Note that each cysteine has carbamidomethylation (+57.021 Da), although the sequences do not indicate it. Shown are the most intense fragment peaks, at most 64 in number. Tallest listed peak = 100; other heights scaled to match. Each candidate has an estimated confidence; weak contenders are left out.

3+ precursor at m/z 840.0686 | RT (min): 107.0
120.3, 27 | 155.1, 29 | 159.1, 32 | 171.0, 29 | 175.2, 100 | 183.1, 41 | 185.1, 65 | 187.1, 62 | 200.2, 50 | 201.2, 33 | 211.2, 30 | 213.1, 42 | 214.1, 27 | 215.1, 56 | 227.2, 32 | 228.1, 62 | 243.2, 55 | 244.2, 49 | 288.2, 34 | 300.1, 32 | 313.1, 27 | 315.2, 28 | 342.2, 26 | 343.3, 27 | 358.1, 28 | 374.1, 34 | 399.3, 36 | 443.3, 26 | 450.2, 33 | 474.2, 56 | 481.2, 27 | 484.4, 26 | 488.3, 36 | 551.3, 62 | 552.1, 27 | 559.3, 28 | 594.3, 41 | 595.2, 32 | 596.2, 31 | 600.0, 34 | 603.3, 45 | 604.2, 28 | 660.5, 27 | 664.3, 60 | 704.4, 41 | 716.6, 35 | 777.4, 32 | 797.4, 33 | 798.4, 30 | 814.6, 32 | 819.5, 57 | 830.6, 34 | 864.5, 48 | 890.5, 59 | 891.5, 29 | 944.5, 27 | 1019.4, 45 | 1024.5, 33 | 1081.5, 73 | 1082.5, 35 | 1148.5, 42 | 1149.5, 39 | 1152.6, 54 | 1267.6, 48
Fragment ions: y1+ = 175.2, y9+ = 1081.5, y4+ = 551.3, y5+ = 664.3, y10+ or b13+ = 1152.6, y11+ = 1267.6, y7+ = 864.5, y9+ M+1 = 1082.5, y8+ = 1024.5, y3+ = 450.2, y6+ = 777.4, a4+ = 315.2, b6+ = 559.3, b4+ = 343.3
ID: AGDVTDPAALGALVDAGCSLLTCDR
Est. probability: 0.99
Mods: only the fixed ones; Elemental formula: C103H172N30O39S2; Precursor mass error: +0.0 ppm; Explained intensity: 26%; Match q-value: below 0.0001; Protein: Universal stress protein family protein (MSMEG_5245, A0R2V3); Location: 252-276; Neutral mass: 2517.184 Da; Order not fixed by the main ion series: A1-V4, T5-D6, P7-V14, D15-A16, C23-D24

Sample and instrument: Biological source: Mycolicibacterium smegmatis. Recorded for this sample: material: whole cells; medium: Middlebrook 7H9; time: mid-exponential phase (OD600 0.8); genotype: wild type. Digestion enzyme: trypsin. Which instrument? Orbitrap Fusion. Fragment masses are of low resolution, good to about 0.5 m/z.